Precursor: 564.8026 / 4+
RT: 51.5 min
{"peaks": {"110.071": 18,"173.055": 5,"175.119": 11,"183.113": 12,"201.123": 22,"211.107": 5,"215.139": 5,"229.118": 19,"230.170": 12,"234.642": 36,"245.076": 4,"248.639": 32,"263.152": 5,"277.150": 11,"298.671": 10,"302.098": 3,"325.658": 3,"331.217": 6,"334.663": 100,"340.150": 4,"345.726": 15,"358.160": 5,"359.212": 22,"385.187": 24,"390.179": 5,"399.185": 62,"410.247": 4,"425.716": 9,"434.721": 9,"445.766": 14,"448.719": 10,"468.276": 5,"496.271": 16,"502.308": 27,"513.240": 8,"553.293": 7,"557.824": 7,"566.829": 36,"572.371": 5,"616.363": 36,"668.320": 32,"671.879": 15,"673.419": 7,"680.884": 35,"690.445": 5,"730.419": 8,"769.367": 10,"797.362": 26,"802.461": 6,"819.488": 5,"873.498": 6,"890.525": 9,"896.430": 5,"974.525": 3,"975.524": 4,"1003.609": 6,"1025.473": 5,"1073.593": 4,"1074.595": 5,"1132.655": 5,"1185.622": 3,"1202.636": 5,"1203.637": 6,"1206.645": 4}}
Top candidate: [TMT6plex]-EHGDEVEVELAETGK[TMT6plex]R
Certainty: 0.99
Other possibilities: n/a
Molecular formula: C90[13C]8H160N24[15N]2O34 | Calculated monoisotopic mass: 2255.1799 Da | Precursor error: +0.6 ppm | Measured neutral mass: 2255.181 Da
Peak assignments: 110.071 [immonium H]; 173.055 [GD internal]; 175.119 [y1]; 201.123 [EV-CO internal]; 211.107 [EV-H2O internal]; 229.118 [EV internal]; 230.170 [whole tag]; 245.076 [DE internal]; 248.639 [b2^2]; 277.150 [b3^2]; 302.098 [GDE internal]; 325.658 [b4-H2O^2]; 331.217 [a1]; 334.663 [b4^2]; 340.150 [EVE-H2O internal]; 345.726 [y4^2]; 358.160 [EVE internal]; 359.212 [b1]; 390.179 [b5-H2O^2]; 399.185 [b5^2]; 410.247 [y5^2]; 445.766 [y6^2]; 448.719 [b6^2]; 468.276 [a2]; 496.271 [b2]; 502.308 [y7^2]; 513.240 [b7^2]; 553.293 [b3]; 557.824 [y8-H2O^2]; 566.829 [y8^2]; 572.371 [y3-NH3]; 616.363 [y9^2]; 668.320 [b4]; 671.879 [y10-H2O^2]; 673.419 [y4-NH3]; 680.884 [y10^2]; 690.445 [y4]; 730.419 [y11^2]; 769.367 [a5]; 797.362 [b5]; 802.461 [y5-NH3]; 819.488 [y5]; 873.498 [y6-NH3]; 890.525 [y6]; 896.430 [b6]; 1003.609 [y7]; 1025.473 [b7]; 1132.655 [y8]

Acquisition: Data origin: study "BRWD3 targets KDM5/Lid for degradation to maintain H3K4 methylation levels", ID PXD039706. The sample is from Drosophila melanogaster. Cleaved with trypsin. Instrument used: Orbitrap Fusion. Fragmentation used: HCD.